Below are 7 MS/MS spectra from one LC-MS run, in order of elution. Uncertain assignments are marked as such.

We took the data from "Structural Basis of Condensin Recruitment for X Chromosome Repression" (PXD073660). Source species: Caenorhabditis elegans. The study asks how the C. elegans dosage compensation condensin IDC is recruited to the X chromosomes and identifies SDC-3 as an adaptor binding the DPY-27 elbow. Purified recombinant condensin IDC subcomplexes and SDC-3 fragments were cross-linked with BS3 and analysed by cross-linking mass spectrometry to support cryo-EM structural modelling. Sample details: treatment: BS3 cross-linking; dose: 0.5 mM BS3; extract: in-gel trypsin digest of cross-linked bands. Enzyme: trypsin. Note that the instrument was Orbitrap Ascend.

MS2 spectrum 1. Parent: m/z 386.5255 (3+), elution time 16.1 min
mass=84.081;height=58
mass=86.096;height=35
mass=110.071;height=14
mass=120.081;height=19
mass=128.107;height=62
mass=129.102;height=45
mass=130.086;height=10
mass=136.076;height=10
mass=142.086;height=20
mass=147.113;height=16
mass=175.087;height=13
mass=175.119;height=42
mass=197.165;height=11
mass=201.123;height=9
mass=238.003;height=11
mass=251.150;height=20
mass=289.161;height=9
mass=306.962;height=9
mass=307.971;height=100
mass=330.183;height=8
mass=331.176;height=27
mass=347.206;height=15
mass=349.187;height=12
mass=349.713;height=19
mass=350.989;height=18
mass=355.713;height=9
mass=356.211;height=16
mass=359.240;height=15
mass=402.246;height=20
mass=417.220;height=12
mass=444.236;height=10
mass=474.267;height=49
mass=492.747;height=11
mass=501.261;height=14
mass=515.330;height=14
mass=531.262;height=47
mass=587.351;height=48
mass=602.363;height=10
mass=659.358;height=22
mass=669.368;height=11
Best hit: IHQDDSLW[+15.9949]K
Certainty: 0.40
Annotation: 84.081 is imm(K-NH3), 86.096 is imm(L/I), 110.071 is imm(H), 129.102 is y(1)-H2O, 130.086 is y(1)-NH3, 147.113 is y(1), 251.150 is b(2), 331.176 is y(2)-H2O, 349.187 is y(2)

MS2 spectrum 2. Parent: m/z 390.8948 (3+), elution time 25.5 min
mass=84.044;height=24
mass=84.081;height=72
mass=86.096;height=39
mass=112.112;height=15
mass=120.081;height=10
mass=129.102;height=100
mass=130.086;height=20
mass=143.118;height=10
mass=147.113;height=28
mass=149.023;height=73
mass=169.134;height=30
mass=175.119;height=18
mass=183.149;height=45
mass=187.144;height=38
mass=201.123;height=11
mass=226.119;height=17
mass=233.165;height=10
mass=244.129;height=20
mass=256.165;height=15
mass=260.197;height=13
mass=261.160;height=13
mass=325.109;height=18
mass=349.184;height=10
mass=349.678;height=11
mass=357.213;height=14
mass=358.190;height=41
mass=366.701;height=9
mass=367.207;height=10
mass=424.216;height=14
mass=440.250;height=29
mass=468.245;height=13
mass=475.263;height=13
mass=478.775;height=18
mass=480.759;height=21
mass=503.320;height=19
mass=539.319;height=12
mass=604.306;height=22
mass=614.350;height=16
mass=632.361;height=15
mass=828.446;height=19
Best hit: TLKD[-18.0106]VEDKIK
Certainty: 0.75
Other possibilities: TLKDVE[-18.0106]DKIK (confidence 0.05)
Source protein: Mitotic chromosome and X-chromosome-associated protein mix-1 (mix-1, Q09591)
Species: Caenorhabditis elegans
Annotation, assuming the first: 84.044 is imm(E-H2O), 84.081 is imm(K-NH3), 86.096 is imm(L/I), 129.102 is y(1)-H2O, 130.086 is y(1)-NH3, 147.113 is y(1), 187.144 is a(2), 260.197 is y(2), 261.160 is b(5)-H2O^2, 357.213 is y(6)-H2O^2, 440.250 is b(4), 478.775 is y(8)^2, 503.320 is y(4), 539.319 is b(5), 614.350 is y(5)-H2O, 632.361 is y(5), 828.446 is y(7)

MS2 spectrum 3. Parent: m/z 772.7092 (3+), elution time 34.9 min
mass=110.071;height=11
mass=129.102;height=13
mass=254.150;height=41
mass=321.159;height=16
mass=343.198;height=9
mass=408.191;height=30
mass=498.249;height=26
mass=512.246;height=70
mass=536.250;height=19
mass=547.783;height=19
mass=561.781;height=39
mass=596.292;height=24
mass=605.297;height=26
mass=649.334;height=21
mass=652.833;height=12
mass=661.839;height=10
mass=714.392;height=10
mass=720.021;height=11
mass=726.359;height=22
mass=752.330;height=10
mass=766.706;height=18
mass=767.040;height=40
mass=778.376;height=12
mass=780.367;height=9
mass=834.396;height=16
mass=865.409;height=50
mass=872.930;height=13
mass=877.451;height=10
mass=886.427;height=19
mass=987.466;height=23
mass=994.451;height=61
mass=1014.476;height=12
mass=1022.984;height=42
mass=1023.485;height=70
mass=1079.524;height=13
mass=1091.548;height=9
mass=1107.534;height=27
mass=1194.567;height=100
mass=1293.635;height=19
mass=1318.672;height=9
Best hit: GTIANDKGEHVSIESEIQSC[+71.0371]K
Certainty: 0.75
Annotation: 110.071 is imm(H), 129.102 is y(1)-H2O, 254.150 is b(3)-H2O, 321.159 is y(2), 343.198 is b(4), 408.191 is y(3), 512.246 is b(10)^2, 536.250 is y(4), 561.781 is b(11)^2, 596.292 is b(12)-H2O^2, 605.297 is b(12)^2, 649.334 is y(5), 652.833 is b(13)-H2O^2, 661.839 is b(13)^2, 720.021 is y(19)^3, 726.359 is b(14)^2, 766.706 is p-H2O^3, 767.040 is p-NH3^3, 778.376 is y(6), 780.367 is y(13)^2, 834.396 is b(16)^2, 865.409 is y(7), 872.930 is y(15)^2, 886.427 is b(9), 987.466 is y(17)^2, 994.451 is y(8), 1014.476 is y(18)-NH3^2, 1022.984 is y(18)^2, 1023.485 is b(10), 1079.524 is y(19)^2, 1107.534 is y(9), 1194.567 is y(10), 1293.635 is y(11)

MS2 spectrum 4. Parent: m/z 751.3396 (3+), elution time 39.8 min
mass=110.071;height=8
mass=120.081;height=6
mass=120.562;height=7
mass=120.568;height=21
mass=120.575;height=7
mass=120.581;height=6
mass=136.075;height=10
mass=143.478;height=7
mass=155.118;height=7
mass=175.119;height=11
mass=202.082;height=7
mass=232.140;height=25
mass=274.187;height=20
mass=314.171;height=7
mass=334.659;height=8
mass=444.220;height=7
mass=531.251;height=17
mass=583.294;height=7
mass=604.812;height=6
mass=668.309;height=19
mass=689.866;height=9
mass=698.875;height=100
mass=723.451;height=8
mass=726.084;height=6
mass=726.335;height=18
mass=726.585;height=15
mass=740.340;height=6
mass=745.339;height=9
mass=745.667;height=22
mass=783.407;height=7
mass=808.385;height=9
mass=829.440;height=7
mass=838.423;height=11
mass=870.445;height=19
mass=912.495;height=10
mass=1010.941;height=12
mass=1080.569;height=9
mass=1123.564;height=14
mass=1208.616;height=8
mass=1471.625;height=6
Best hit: NSSNSFHSLNYYGIHSPDGR
Certainty: 0.90
Molecular formula: C97H138N30O33
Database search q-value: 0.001
Source protein: Condensin complex subunit dpy-26 (dpy-26, G5EGE9)
Species: Caenorhabditis elegans
Annotation: 110.071 is imm(H), 120.081 is imm(F), 136.075 is imm(Y), 175.119 is y(1), 202.082 is b(2), 232.140 is y(2), 334.659 is y(6)^2, 444.220 is y(4), 531.251 is y(5), 668.309 is y(6), 745.339 is p-H2O^3, 745.667 is p-NH3^3, 808.385 is y(14)^2, 838.423 is y(8), 1010.941 is b(18)^2, 1471.625 is b(13)

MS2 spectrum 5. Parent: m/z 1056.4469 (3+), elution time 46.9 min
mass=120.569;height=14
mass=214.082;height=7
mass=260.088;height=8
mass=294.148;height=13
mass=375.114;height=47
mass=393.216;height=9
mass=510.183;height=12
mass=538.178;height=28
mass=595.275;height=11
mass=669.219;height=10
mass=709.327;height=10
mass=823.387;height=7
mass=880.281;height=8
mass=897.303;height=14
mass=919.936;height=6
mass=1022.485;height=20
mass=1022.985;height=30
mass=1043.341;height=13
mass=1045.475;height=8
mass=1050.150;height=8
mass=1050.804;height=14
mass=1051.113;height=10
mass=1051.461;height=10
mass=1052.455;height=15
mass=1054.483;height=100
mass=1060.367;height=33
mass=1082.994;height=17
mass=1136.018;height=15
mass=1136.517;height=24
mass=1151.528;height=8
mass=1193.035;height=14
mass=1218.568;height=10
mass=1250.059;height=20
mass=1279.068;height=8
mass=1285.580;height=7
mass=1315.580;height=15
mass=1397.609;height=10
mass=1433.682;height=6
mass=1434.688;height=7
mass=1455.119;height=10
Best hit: [+57.0215]-SDDYMNNYPGDRPADFTVNDEVSDVM[+15.9949]K
Certainty: 0.60
Other possibilities: SD[+57.0215]DYMNNYPGDRPADFTVNDEVSDVM[+15.9949]K (confidence 0.10)
Annotation, assuming the first: 260.088 is b(2), 294.148 is y(2), 375.114 is b(3), 393.216 is y(3), 510.183 is a(4), 538.178 is b(4), 595.275 is y(5), 669.219 is b(5), 823.387 is y(7), 880.281 is b(7)-NH3, 897.303 is b(7), 919.936 is y(16)^2, 1022.485 is y(19)-CH4SO^2, 1022.985 is y(19)-CH4SO^2 isotope, 1043.341 is b(8)-NH3, 1045.475 is y(19)-H2O^2, 1052.455 is y(9), 1054.483 is y(19)^2, 1060.367 is b(8), 1136.018 is y(20)^2, 1136.517 is y(20)^2 isotope, 1151.528 is y(10), 1193.035 is y(21)^2, 1250.059 is y(22)^2, 1315.580 is y(23)^2

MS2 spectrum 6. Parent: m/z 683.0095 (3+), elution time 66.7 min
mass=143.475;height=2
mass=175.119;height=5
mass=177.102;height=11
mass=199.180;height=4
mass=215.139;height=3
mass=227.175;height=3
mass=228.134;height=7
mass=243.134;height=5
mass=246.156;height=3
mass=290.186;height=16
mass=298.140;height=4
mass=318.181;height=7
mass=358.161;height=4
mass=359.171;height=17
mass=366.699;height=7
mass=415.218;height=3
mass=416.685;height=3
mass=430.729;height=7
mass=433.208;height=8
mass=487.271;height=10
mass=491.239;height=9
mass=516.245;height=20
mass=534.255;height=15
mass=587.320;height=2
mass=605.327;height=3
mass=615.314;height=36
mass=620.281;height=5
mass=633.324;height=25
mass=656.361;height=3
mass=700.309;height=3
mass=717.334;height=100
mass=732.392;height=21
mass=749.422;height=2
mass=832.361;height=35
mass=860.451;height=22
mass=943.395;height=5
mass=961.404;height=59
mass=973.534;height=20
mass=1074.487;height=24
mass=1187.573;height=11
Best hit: [+57.0215]-FLDTVVQLLEDPENMAR
Certainty: 0.70
Annotation: 175.119 is y(1), 177.102 is a(1), 199.180 is internal LL-CO, 215.139 is internal LE-CO, 227.175 is internal LL, 228.134 is internal VQ, 243.134 is internal LE, 246.156 is y(2), 290.186 is a(2), 318.181 is b(2), 358.161 is internal LED, 359.171 is y(6)^2, 415.218 is internal DTVV, 416.685 is y(7)^2, 433.208 is b(3), 491.239 is y(4), 516.245 is b(4)-H2O, 534.255 is b(4), 605.327 is a(5), 615.314 is b(5)-H2O, 620.281 is y(5), 633.324 is b(5), 700.309 is y(6)-NH3, 717.334 is y(6), 732.392 is b(6), 832.361 is y(7), 860.451 is b(7), 943.395 is y(8)-H2O, 961.404 is y(8), 973.534 is b(8), 1074.487 is y(9), 1187.573 is y(10)

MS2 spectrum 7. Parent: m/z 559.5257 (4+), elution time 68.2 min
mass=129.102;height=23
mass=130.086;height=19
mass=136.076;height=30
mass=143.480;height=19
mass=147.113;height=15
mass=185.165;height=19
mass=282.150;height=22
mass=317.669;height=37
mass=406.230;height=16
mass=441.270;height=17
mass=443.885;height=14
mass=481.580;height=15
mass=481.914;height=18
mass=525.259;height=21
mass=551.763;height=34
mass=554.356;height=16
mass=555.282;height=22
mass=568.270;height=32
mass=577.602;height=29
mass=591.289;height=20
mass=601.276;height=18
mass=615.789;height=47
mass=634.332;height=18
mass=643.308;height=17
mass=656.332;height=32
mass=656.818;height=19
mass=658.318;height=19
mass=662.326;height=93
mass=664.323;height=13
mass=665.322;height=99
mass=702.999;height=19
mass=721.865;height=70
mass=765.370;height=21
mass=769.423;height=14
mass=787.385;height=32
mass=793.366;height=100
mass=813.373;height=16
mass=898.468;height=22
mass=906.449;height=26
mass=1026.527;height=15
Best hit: no reliable match